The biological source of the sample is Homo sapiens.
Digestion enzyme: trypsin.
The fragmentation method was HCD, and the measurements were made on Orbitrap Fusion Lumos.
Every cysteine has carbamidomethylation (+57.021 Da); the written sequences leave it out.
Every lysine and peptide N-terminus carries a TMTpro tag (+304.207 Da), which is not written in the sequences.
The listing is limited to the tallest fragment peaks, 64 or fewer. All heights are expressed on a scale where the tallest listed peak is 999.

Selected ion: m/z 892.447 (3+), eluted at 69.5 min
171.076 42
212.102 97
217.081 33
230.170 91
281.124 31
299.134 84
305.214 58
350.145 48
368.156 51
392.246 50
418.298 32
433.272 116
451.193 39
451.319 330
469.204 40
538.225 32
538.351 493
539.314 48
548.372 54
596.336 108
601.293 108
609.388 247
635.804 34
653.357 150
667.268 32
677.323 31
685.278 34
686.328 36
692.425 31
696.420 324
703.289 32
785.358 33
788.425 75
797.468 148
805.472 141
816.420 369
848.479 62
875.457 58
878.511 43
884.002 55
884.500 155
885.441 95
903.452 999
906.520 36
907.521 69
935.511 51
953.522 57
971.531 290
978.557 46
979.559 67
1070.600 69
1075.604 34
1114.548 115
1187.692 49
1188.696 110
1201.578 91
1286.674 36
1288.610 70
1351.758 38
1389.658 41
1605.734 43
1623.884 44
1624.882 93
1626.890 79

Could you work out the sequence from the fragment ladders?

Taking the precursor at m/z 892.447 with its charge of 3+, we get a neutral mass of 2674.319 Da.

In the y series, reading runs from the C-terminus and begins at water plus a proton (19.018):
y1 451.319: +432.301 = K(+304.21)
y2 538.351: +87.032 = S
y3 609.388: +71.037 = A
y4 696.420: +87.032 = S
y5 797.468: +101.048 = T
y6 884.500: +87.032 = S
y7 971.531: +87.031 = S
y8 1070.600: +99.069 = V
y10 1286.674: +216.074 = a gap, perhaps D + T, or E + S
Last y ion to MH+: 1388.65 = an unread stretch

Series: b; read from: N-terminus; start: a proton (1.007):
b1 392.246: +391.239 = S with the terminal +304.21
b2 539.314: +147.068 = F
b3 653.357: +114.043 = N
b4 816.420: +163.063 = Y
b5 903.452: +87.032 = S
b7 1114.548: +211.096 = a gap, perhaps N + P
b8 1201.578: +87.030 = S
b9 1288.610: +87.032 = S
b10 1389.658: +101.048 = T
b12 1605.734: +216.076 = a gap, perhaps D + T, or E + S

Partial sequence: SFNYS(211.096 Da)SST(216.076 Da)VSSTSASK.

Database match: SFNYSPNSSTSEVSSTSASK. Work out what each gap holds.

211.096 Da is PN, whose residues add up to 211.096.
216.076 Da is SE, whose residues add up to 216.075.
Peptide mass: 2674.322 Da (calculated).

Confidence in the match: very strong
Marked peaks: y1 at 451.319; y2 at 538.351; y3 at 609.388; y4 at 696.420; y5 at 797.468; y6 at 884.500; y7 at 971.531; y8 at 1070.600; y10 at 1286.674; b1 at 392.246; b2 at 539.314; b3 at 653.357; b4 at 816.420; b5 at 903.452; b7 at 1114.548; b8 at 1201.578; b9 at 1288.610; b10 at 1389.658; b12 at 1605.734; y7-H2O at 953.522; b5-H2O at 885.441; a4 at 788.425; a5 at 875.457; int(PN) at 212.102; int(SE) at 217.081; int(SPN-H2O) at 281.124; int(SPN) at 299.134; intact tag at 305.214